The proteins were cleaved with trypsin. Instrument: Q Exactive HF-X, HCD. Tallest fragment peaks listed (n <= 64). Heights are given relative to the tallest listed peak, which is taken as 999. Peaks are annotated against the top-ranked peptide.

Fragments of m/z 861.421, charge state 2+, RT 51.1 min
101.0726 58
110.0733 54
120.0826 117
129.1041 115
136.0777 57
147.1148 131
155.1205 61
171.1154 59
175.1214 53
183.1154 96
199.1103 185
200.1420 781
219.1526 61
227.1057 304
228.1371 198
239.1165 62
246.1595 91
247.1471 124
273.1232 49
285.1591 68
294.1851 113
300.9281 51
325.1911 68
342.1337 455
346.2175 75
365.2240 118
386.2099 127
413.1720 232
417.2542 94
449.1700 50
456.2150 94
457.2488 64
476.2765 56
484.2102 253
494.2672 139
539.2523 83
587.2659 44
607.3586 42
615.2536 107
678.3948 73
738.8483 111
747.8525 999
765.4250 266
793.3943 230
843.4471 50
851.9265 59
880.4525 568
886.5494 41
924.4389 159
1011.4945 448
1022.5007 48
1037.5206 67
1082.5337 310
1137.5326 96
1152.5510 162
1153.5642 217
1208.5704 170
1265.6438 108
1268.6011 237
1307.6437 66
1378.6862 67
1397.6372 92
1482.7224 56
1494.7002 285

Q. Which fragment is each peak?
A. 747.85 y_14++; 200.14 a_2; 880.45 y_8; 342.13 internal PED; 1011.49 y_9; 1082.53 y_10; 227.11 internal PE; 1494.70 y_14; 765.43 y_7; 484.21 internal PEDAA; 1268.60 y_12; 413.17 internal PEDA; 1153.56 y_11; 228.14 b_2; 199.11 internal PE-CO; 494.27 y_4; 147.11 y_1; 365.22 y_3; 120.08 imm(F); 129.10 y_1-H2O; 294.19 y_2; 738.85 y_14-H2O++; 615.25 internal PEDAAM; 1397.64 y_13; 678.39 y_6; 325.19 b_3; 607.36 y_5

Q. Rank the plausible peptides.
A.
1. NLPEDAAMN[Deamidated]SAIEAFK (0.99)

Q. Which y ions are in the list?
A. y1, y2, y3, y4, y5, y6, y7, y8, y9, y10, y11, y12, y13 and y14.

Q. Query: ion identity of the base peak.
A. The identity of the m/z 747.8525 peak is y_14++: the last 14 residues (PEDAAMNSAIEAFK), charge 2+.

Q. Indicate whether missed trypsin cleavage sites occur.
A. None were missed.

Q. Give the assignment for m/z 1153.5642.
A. m/z 1153.5642 is identified as y_11, representing the last 11 residues (AAMNSAIEAFK), charge 1+.